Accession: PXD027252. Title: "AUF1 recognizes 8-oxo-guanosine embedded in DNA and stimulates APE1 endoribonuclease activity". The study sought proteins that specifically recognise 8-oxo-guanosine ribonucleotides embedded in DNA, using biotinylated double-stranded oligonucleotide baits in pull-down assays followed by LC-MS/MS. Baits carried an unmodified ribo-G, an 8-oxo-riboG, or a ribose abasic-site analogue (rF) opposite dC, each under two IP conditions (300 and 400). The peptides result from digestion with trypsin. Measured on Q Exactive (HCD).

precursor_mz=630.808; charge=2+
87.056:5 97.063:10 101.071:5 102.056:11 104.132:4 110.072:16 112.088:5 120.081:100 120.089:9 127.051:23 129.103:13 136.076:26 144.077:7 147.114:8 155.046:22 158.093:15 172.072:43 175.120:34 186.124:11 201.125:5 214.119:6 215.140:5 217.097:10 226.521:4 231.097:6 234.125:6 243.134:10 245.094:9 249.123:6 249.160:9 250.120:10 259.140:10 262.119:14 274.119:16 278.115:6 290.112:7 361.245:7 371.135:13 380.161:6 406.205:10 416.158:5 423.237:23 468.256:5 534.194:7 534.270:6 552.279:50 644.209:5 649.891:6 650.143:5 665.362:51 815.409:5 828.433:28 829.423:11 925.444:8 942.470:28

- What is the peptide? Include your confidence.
  GNFNYIEFTR
Estimated confidence: near certain

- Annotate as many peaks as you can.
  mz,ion
87.06,immonium N
102.06,immonium E
112.09,immonium R-NH3
120.08,immonium F
136.08,immonium Y
144.08,a2
155.05,b2-NH3
158.09,y1-NH3
172.07,b2
175.12,y1
215.14,internal IE-CO
234.13,internal NF-CO
243.13,internal IE
249.12,internal FT
250.12,internal NY-CO
259.14,y2-NH3
262.12,internal NF
278.12,internal NY
406.21,y3-NH3
416.16,b4-NH3
423.24,y3
534.27,y4-H2O
552.28,y4
665.36,y5
828.43,y6
925.44,y7-NH3
942.47,y7

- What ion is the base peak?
  The peak at m/z 120.081 is assigned to immonium F, which represents the immonium ion of phenylalanine.

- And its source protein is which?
  Myosin regulatory light chain 12A (MYL12A, P19105), residues 151 to 160; the same sequence is also encoded elsewhere (other genes: 1).

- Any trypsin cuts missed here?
  None present.

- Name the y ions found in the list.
  y1, y3, y4, y5, y6 and y7.